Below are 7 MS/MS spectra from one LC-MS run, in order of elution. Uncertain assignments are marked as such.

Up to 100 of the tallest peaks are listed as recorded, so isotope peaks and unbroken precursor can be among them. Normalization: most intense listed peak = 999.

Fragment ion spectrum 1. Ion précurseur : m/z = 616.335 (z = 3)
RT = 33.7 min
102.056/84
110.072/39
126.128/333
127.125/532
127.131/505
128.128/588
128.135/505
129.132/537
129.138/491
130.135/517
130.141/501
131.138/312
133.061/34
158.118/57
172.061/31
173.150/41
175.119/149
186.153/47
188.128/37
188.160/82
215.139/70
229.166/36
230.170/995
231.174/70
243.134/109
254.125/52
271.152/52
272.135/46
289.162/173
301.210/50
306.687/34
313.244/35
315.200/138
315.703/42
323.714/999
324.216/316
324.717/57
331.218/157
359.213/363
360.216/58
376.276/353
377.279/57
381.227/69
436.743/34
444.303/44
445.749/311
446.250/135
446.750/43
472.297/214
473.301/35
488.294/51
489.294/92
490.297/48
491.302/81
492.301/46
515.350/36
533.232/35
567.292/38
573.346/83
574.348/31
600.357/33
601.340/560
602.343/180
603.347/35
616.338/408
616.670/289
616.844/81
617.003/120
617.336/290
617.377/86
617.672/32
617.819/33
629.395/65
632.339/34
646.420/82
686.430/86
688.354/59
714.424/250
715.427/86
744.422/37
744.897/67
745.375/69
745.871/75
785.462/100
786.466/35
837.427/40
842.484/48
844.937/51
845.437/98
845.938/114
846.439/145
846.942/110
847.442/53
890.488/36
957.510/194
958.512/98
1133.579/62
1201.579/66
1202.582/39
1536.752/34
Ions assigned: no ion series assigned
Call: no confident match
Precursor neutral mass: 1845.983 Da

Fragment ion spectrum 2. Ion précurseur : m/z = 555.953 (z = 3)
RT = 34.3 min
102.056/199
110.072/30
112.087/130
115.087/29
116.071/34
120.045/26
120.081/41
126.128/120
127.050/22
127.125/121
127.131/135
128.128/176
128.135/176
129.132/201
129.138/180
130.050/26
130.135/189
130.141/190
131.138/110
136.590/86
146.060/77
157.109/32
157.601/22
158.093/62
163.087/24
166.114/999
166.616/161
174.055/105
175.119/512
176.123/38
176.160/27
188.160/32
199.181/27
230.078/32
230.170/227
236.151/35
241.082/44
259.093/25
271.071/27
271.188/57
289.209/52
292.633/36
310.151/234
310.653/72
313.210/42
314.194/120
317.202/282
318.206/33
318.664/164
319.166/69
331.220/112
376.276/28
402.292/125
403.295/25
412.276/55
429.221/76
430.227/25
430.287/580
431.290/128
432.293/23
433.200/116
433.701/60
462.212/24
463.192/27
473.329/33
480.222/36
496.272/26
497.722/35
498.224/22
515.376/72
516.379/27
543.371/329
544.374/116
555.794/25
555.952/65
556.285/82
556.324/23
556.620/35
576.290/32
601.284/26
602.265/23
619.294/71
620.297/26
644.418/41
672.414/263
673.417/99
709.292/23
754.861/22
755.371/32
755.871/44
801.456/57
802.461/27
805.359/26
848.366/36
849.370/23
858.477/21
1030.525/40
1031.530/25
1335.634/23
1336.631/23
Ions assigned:
m/z 175.119: y(1) +R
m/z 331.220: y(2) +R
m/z 166.114: y(2)²⁺
m/z 318.664: y(4)²⁺ +W(kyn)D
m/z 433.200: y(7)²⁺ +GGD
m/z 497.722: y(8)²⁺ +E
m/z 317.202: b(1) +(tmt)-S
m/z 430.287: b(2) +L
m/z 543.371: b(3) +I
m/z 672.414: b(4) +E
m/z 801.456: b(5) +E
m/z 858.477: b(6) +G
m/z 1030.525: b(8) +GD
m/z 1335.634: b(10) +W(kyn)D
m/z 157.109: y(1)-H2O
m/z 158.093: y(1)-NH3
m/z 313.210: y(2)-H2O
m/z 314.194: y(2)-NH3
m/z 157.601: y(2)-NH3²⁺
m/z 429.221: y(3)-NH3
m/z 619.294: y(4)-NH3
m/z 310.151: y(4)-NH3²⁺
m/z 848.366: y(7)-NH3
m/z 412.276: b(2)-H2O
m/z 289.209: a(1)
m/z 402.292: a(2)
m/z 515.376: a(3)
m/z 644.418: a(4)
m/z 555.952: precursor³⁺
m/z 230.078: int GGD
m/z 241.082: int EE-H2O
m/z 259.093: int EE
m/z 462.212: int W(kyn)DR
m/z 102.056: immonium E
m/z 112.087: immonium R-NH3
m/z 230.170: whole tag
m/z 126.128: tag reporter
m/z 127.125: tag reporter
m/z 127.131: tag reporter
m/z 128.128: tag reporter
m/z 128.135: tag reporter
m/z 129.132: tag reporter
m/z 129.138: tag reporter
m/z 130.135: tag reporter
m/z 130.141: tag reporter
m/z 131.138: tag reporter
m/z 166.616: y(2)²⁺+i
m/z 176.123: y(1)+i
m/z 310.653: y(4)-NH3²⁺+i
m/z 318.206: b(1)+i
m/z 319.166: y(4)²⁺+i
m/z 403.295: a(2)+i
m/z 430.227: y(3)-NH3+i
m/z 431.290: b(2)+i
m/z 432.293: b(2)+2i
m/z 433.701: y(7)²⁺+i
m/z 498.224: y(8)²⁺+i
m/z 516.379: a(3)+i
m/z 544.374: b(3)+i
m/z 556.285: precursor³⁺+i
m/z 556.620: precursor³⁺+2i
m/z 620.297: y(4)-NH3+i
m/z 673.417: b(4)+i
m/z 802.461: b(5)+i
m/z 849.370: y(7)-NH3+i
m/z 1031.530: b(8)+i
m/z 1336.631: b(10)+i
Call: (tmt)-SLIEEGGDW(kyn)DRR
Match confidence: strong, 90%
Other candidates: n/a
Molecular formula: C67[13C]4H113N20[15N]O25
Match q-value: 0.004
Precursor neutral mass: 1664.837 Da

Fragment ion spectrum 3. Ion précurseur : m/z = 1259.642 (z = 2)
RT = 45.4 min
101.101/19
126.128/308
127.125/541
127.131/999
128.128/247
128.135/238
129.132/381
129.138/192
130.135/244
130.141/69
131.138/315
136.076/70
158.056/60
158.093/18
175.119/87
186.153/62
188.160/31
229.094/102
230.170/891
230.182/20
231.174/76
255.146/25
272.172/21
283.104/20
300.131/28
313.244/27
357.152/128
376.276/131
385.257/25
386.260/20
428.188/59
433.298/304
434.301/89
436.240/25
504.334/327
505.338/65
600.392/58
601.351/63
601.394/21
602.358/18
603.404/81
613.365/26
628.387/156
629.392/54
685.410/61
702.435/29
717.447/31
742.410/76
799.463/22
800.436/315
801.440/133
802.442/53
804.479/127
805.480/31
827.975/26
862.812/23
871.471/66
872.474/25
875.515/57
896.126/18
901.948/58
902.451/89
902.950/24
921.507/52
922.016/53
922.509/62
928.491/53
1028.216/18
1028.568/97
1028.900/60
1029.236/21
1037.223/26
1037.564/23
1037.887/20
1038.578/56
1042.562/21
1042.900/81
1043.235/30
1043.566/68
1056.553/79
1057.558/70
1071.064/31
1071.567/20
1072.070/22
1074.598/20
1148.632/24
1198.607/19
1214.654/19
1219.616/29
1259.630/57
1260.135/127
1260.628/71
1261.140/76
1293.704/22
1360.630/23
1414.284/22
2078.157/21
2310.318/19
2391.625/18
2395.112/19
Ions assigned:
m/z 376.276: y(1) +K(tmt)
m/z 433.298: y(2) +G
m/z 504.334: y(3) +A
m/z 603.404: y(4) +V
m/z 717.447: y(5) +N
m/z 804.479: y(6) +S
m/z 875.515: y(7) +A
m/z 1038.578: y(8) +Y
m/z 1198.607: y(9) +C(cam)
m/z 628.387: b(3) +(tmt)-VAK(succ)
m/z 685.410: b(4) +G
m/z 800.436: b(5) +D
m/z 871.471: b(6) +A
m/z 928.491: b(7) +G
m/z 1056.553: b(8) +Q
m/z 1219.616: b(9) +Y
m/z 600.392: a(3)
m/z 1259.630: precursor²⁺
m/z 136.076: immonium Y
m/z 230.170: whole tag
m/z 126.128: tag reporter
m/z 127.125: tag reporter
m/z 127.131: tag reporter
m/z 128.128: tag reporter
m/z 128.135: tag reporter
m/z 129.132: tag reporter
m/z 129.138: tag reporter
m/z 130.135: tag reporter
m/z 130.141: tag reporter
m/z 131.138: tag reporter
m/z 231.174: whole tag+i
m/z 434.301: y(2)+i
m/z 505.338: y(3)+i
m/z 601.394: a(3)+i
m/z 629.392: b(3)+i
m/z 801.440: b(5)+i
m/z 802.442: b(5)+2i
m/z 805.480: y(6)+i
m/z 872.474: b(6)+i
m/z 1057.558: b(8)+i
m/z 1260.135: precursor²⁺+i
m/z 1260.628: precursor²⁺+2i
m/z 1261.140: precursor²⁺+3i
Call: (tmt)-VAK(succ)GDAGQYTC(cam)YASNVAGK(tmt)
Match confidence: strong, 90%
Other candidates: n/a
Molecular formula: C103[13C]8H174N26[15N]2O36S
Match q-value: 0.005
Precursor neutral mass: 2517.269 Da

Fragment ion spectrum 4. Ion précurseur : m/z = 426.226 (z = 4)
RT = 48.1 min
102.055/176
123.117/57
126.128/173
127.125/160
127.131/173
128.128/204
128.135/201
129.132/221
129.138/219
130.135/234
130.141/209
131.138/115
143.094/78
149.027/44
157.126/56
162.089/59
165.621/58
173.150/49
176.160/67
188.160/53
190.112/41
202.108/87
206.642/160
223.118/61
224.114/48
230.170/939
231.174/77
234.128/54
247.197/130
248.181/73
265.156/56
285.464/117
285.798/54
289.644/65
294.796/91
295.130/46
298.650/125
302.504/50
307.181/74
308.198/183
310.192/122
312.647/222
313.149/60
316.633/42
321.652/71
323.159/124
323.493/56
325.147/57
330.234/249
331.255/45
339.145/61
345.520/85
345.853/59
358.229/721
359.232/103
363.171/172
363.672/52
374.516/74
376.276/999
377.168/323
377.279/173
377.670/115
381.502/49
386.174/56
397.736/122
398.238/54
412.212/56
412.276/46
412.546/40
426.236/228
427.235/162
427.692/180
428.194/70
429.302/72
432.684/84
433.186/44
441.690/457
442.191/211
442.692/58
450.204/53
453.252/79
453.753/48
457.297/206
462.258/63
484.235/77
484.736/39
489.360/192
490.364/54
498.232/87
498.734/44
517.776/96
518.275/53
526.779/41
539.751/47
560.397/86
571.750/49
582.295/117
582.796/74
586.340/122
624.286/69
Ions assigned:
m/z 376.276: y(1) +K(tmt)
m/z 489.360: y(2) +L
m/z 560.397: y(3) +A
m/z 358.229: b(1) +(tmt)-Q
m/z 457.297: b(2) +V
m/z 624.286: b(3) +E(ca)
m/z 330.234: a(1)
m/z 429.302: a(2)
m/z 102.055: immonium E
m/z 230.170: whole tag
m/z 126.128: tag reporter
m/z 127.125: tag reporter
m/z 127.131: tag reporter
m/z 128.128: tag reporter
m/z 128.135: tag reporter
m/z 129.132: tag reporter
m/z 129.138: tag reporter
m/z 130.135: tag reporter
m/z 130.141: tag reporter
m/z 131.138: tag reporter
m/z 231.174: whole tag+i
m/z 359.232: b(1)+i
m/z 377.279: y(1)+i
m/z 490.364: y(2)+i
Call: (tmt)-QVEEEIM(ox)ALK(tmt) and a calcium ion in place of two protons (+37.947 Da), position not fixed by the fragments
Match confidence: strong, 90%
Other candidates: n/a
Precursor neutral mass: 1700.875 Da

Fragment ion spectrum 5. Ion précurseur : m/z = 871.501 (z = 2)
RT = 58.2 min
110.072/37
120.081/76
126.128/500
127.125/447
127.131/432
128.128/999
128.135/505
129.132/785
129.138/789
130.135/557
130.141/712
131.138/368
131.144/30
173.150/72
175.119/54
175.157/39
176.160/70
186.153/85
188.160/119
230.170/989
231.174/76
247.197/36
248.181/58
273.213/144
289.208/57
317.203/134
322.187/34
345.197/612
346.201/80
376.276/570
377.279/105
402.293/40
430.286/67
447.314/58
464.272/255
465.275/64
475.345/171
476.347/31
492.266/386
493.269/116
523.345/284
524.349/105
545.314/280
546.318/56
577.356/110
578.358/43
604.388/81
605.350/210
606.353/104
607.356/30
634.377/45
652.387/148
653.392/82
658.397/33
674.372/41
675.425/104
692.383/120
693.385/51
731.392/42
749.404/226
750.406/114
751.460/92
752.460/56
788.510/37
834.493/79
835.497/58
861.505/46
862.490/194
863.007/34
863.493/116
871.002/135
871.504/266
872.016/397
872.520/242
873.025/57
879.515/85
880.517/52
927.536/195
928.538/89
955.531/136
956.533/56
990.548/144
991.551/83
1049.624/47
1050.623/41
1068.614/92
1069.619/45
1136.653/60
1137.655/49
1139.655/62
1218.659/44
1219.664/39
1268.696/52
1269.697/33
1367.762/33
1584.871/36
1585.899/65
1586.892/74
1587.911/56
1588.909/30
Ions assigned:
m/z 376.276: y(1) +K(tmt)
m/z 523.345: y(2) +F
m/z 652.387: y(3) +E
m/z 751.460: y(4) +V
m/z 879.515: y(5) +Q
m/z 1049.624: y(7) +GI
m/z 1136.653: y(8) +S
m/z 345.197: b(1) +(tmt)-D
m/z 492.266: b(2) +F
m/z 605.350: b(3) +L
m/z 692.383: b(4) +S
m/z 749.404: b(5) +G
m/z 862.490: b(6) +I
m/z 990.548: b(7) +Q
m/z 1218.659: b(9) +VE
m/z 634.377: y(3)-H2O
m/z 861.505: y(5)-H2O
m/z 674.372: b(4)-H2O
m/z 731.392: b(5)-H2O
m/z 317.203: a(1)
m/z 464.272: a(2)
m/z 577.356: a(3)
m/z 834.493: a(6)
m/z 871.002: precursor²⁺
m/z 120.081: immonium F
m/z 230.170: whole tag
m/z 126.128: tag reporter
m/z 127.125: tag reporter
m/z 127.131: tag reporter
m/z 128.128: tag reporter
m/z 128.135: tag reporter
m/z 129.132: tag reporter
m/z 129.138: tag reporter
m/z 130.135: tag reporter
m/z 130.141: tag reporter
m/z 131.138: tag reporter
m/z 131.144: tag reporter
m/z 231.174: whole tag+i
m/z 346.201: b(1)+i
m/z 377.279: y(1)+i
m/z 465.275: a(2)+i
m/z 493.269: b(2)+i
m/z 524.349: y(2)+i
m/z 578.358: a(3)+i
m/z 606.353: b(3)+i
m/z 607.356: b(3)+2i
m/z 653.392: y(3)+i
m/z 693.385: b(4)+i
m/z 750.406: b(5)+i
m/z 752.460: y(4)+i
m/z 835.497: a(6)+i
m/z 863.493: b(6)+i
m/z 871.504: precursor²⁺+i
m/z 880.517: y(5)+i
m/z 991.551: b(7)+i
m/z 1050.623: y(7)+i
m/z 1137.655: y(8)+i
m/z 1219.664: b(9)+i
Call: (tmt)-DFLSGIQVEFK(tmt) as its M+1 isotope
Match confidence: very strong, 99%
Other candidates: n/a
Molecular formula: C76[13C]8H131N15[15N]2O22
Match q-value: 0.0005
Precursor neutral mass: 1740.987 Da (M+1 peak)

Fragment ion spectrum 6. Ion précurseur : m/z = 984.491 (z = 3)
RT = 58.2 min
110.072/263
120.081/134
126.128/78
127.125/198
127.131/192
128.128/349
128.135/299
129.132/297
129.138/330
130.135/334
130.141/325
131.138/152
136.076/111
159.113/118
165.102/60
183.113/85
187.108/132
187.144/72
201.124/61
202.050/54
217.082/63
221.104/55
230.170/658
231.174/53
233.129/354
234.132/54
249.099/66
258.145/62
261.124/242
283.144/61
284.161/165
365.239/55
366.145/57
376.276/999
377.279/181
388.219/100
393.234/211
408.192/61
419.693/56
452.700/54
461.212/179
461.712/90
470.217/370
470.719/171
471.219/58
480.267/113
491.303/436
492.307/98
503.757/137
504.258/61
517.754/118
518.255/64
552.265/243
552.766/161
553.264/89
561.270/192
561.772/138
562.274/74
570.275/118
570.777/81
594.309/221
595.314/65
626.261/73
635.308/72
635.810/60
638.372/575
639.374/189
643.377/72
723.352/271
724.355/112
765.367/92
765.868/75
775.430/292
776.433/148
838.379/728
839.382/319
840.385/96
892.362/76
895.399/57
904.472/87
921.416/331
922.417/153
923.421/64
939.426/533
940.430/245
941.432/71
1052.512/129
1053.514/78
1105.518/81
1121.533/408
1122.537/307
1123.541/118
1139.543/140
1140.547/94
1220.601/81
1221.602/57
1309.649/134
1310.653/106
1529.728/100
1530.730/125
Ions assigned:
m/z 376.276: y(1) +K(tmt)
m/z 491.303: y(2) +D
m/z 638.372: y(3) +F
m/z 775.430: y(4) +H
m/z 388.219: y(4)²⁺
m/z 904.472: y(5) +E
m/z 635.308: y(7)²⁺ +FW(diox)
m/z 1529.728: y(9) +PY
m/z 765.367: y(9)²⁺
m/z 393.234: b(1) +(tmt)-Y
m/z 480.267: b(2) +S
m/z 594.309: b(3) +N
m/z 723.352: b(4) +E
m/z 838.379: b(5) +D
m/z 939.426: b(6) +T
m/z 1052.512: b(7) +L
m/z 1139.543: b(8) +S
m/z 1309.649: b(10) +VA
m/z 1105.518: y(6)-NH3
m/z 921.416: b(6)-H2O
m/z 1121.533: b(8)-H2O
m/z 1220.601: b(9)-H2O
m/z 365.239: a(1)
m/z 159.113: int SV-CO
m/z 183.113: int LS-H2O
m/z 187.108: int SV
m/z 201.124: int LS
m/z 217.082: int DT
m/z 233.129: int PY-CO
m/z 258.145: int SVA
m/z 261.124: int PY
m/z 366.145: int FW(diox)
m/z 408.192: int PYF
m/z 626.261: int PYFW(diox)
m/z 892.362: int PYFW(diox)EH
m/z 110.072: immonium H
m/z 120.081: immonium F
m/z 136.076: immonium Y
m/z 230.170: whole tag
m/z 126.128: tag reporter
m/z 127.125: tag reporter
m/z 127.131: tag reporter
m/z 128.128: tag reporter
m/z 128.135: tag reporter
m/z 129.132: tag reporter
m/z 129.138: tag reporter
m/z 130.135: tag reporter
m/z 130.141: tag reporter
m/z 131.138: tag reporter
m/z 231.174: whole tag+i
m/z 234.132: int PY-CO+i
m/z 377.279: y(1)+i
m/z 492.307: y(2)+i
m/z 595.314: b(3)+i
m/z 635.810: y(7)²⁺+i
m/z 639.374: y(3)+i
m/z 724.355: b(4)+i
m/z 765.868: y(9)²⁺+i
m/z 776.433: y(4)+i
m/z 839.382: b(5)+i
m/z 840.385: b(5)+2i
m/z 922.417: b(6)-H2O+i
m/z 923.421: b(6)-H2O+2i
m/z 940.430: b(6)+i
m/z 941.432: b(6)+2i
m/z 1053.514: b(7)+i
m/z 1122.537: b(8)-H2O+i
m/z 1123.541: b(8)-H2O+2i
m/z 1140.547: b(8)+i
m/z 1221.602: b(9)-H2O+i
m/z 1310.653: b(10)+i
m/z 1530.730: y(9)+i
Call: (tmt)-YSNEDTLSVALPYFW(diox)EHFDK(tmt)
Match confidence: strong, 90%
Other candidates: n/a
Molecular formula: C132[13C]8H197N27[15N]2O41
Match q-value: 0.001
Precursor neutral mass: 2950.451 Da

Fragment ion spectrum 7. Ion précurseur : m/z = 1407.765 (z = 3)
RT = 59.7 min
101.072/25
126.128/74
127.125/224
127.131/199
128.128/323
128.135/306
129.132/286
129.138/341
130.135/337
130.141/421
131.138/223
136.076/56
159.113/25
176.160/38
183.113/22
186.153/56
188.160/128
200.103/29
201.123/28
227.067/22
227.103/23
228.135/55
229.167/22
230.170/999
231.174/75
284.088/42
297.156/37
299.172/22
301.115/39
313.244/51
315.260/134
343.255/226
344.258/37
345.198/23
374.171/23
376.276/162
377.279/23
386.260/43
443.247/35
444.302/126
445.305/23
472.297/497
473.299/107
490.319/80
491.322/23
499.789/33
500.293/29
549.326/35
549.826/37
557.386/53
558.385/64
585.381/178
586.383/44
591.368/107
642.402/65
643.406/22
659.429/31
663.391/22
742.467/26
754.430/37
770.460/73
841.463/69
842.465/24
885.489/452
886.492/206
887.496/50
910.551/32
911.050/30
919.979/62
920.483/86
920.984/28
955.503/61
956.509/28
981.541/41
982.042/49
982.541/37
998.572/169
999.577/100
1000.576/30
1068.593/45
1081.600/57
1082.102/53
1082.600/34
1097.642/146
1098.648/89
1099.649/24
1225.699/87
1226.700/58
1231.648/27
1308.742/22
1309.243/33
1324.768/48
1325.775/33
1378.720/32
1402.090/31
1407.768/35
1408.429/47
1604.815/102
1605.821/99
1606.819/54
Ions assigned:
m/z 376.276: y(1) +K(tmt)
m/z 490.319: y(2) +N
m/z 591.368: y(3) +T
m/z 754.430: y(4) +Y
m/z 841.463: y(5) +S
m/z 955.503: y(6) +N
m/z 1068.593: y(7) +L
m/z 1231.648: y(8) +Y
m/z 1378.720: y(9) +F
m/z 1604.815: y(11) +PE
m/z 981.541: y(12)²⁺ +K(tmt)
m/z 1081.600: y(14)²⁺ +TV
m/z 343.255: b(1) +(tmt)-L
m/z 472.297: b(2) +E
m/z 585.381: b(3) +I
m/z 642.402: b(4) +G
m/z 770.460: b(5) +Q
m/z 885.489: b(6) +D
m/z 998.572: b(7) +L
m/z 1097.642: b(8) +V
m/z 1225.699: b(9) +Q
m/z 1324.768: b(10) +V
m/z 1308.742: b(20)²⁺
m/z 315.260: a(1)
m/z 444.302: a(2)
m/z 557.386: a(3)
m/z 742.467: a(5)
m/z 183.113: int TV-H2O
m/z 200.103: int AQ
m/z 201.123: int TV
m/z 227.103: int PE
m/z 228.135: int VQ
m/z 299.172: int IGQ
m/z 301.115: int GQD
m/z 374.171: int PEF
m/z 558.385: int TVK(tmt)
m/z 101.072: immonium Q
m/z 136.076: immonium Y
m/z 230.170: whole tag
m/z 126.128: tag reporter
m/z 127.125: tag reporter
m/z 127.131: tag reporter
m/z 128.128: tag reporter
m/z 128.135: tag reporter
m/z 129.132: tag reporter
m/z 129.138: tag reporter
m/z 130.135: tag reporter
m/z 130.141: tag reporter
m/z 131.138: tag reporter
m/z 231.174: whole tag+i
m/z 344.258: b(1)+i
m/z 377.279: y(1)+i
m/z 445.305: a(2)+i
m/z 473.299: b(2)+i
m/z 491.322: y(2)+i
m/z 586.383: b(3)+i
m/z 643.406: b(4)+i
m/z 842.465: y(5)+i
m/z 886.492: b(6)+i
m/z 887.496: b(6)+2i
m/z 956.509: y(6)+i
m/z 982.042: y(12)²⁺+i
m/z 982.541: y(12)²⁺+2i
m/z 999.577: b(7)+i
m/z 1000.576: b(7)+2i
m/z 1082.102: y(14)²⁺+i
m/z 1082.600: y(14)²⁺+2i
m/z 1098.648: b(8)+i
m/z 1099.649: b(8)+2i
m/z 1226.700: b(9)+i
m/z 1309.243: b(20)²⁺+i
m/z 1325.775: b(10)+i
m/z 1605.821: y(11)+i
m/z 1606.819: y(11)+2i
Call: (tmt)-LEIGQDLVQVSVAQYADTVK(tmt)PEFYLNSYTNK(tmt) as its M+1 isotope
Match confidence: very strong, 98%
Other candidates: n/a
Molecular formula: C184[13C]12H306N41[15N]3O58
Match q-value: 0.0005
Precursor neutral mass: 4220.273 Da (M+1 peak)

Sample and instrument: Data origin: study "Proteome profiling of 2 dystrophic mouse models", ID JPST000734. In terms of species, the sample is from Mus musculus. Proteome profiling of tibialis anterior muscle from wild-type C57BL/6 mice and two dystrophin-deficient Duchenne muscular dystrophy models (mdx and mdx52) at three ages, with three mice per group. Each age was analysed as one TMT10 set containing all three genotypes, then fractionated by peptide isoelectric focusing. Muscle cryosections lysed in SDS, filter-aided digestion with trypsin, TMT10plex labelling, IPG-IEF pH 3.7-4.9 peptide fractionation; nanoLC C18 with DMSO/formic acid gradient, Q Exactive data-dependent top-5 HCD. Recorded for this sample: strain: C57BL/6 background; material: tibialis anterior muscle; health: mixed: healthy and Duchenne muscular dystrophy models; time: 16 weeks of age; multiplexed genotypes: wild type, mdx, mdx52 (3 mice each); fraction: IEF fraction 35. Proteins were cut into peptides with trypsin. Instrument: Q Exactive (fragmentation by HCD).